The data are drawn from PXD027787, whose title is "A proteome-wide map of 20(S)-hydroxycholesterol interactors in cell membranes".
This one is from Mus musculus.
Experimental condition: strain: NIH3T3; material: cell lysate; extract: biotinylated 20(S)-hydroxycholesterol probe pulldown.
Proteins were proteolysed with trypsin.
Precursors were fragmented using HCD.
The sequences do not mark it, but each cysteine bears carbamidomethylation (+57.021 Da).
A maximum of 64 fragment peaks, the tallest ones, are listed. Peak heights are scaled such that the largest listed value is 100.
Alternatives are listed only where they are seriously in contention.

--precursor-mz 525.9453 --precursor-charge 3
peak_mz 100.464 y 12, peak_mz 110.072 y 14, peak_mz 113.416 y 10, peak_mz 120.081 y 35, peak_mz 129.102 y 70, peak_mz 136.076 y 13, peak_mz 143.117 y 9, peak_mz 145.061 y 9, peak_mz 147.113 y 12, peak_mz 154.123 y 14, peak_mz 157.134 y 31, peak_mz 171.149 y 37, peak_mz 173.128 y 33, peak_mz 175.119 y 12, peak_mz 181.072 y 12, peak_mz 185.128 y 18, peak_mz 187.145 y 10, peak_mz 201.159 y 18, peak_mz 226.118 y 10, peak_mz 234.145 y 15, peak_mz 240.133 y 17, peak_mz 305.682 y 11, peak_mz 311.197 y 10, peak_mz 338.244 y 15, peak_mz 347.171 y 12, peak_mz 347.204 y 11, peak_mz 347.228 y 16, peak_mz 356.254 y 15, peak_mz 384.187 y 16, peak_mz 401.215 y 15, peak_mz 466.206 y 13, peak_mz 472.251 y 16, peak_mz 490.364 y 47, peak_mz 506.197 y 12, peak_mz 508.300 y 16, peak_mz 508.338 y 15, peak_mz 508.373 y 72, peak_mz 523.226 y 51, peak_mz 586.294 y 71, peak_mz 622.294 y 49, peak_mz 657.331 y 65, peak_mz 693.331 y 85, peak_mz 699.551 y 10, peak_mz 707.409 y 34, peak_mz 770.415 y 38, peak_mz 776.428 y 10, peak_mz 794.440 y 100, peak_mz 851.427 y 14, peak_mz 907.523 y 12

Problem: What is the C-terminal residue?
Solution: Arginine, written R.

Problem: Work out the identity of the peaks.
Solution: 175.119 y1+ +R, 401.215 y3+ +PE, 472.251 y4+ +A, 586.294 y5+ +N, 657.331 y6+ +A, 770.415 y7+ +L, 181.072 b1+ +[Carbamyl]-H, 466.206 b4+ +ADV, 523.226 b5+ +G, 622.294 b6+ +V, 693.331 b7+ +A, 347.171 b7++, 384.187 y3-NH3+, 110.072 immonium H

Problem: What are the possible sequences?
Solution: [Carbamyl]-HADVGVALLANAPER (90%)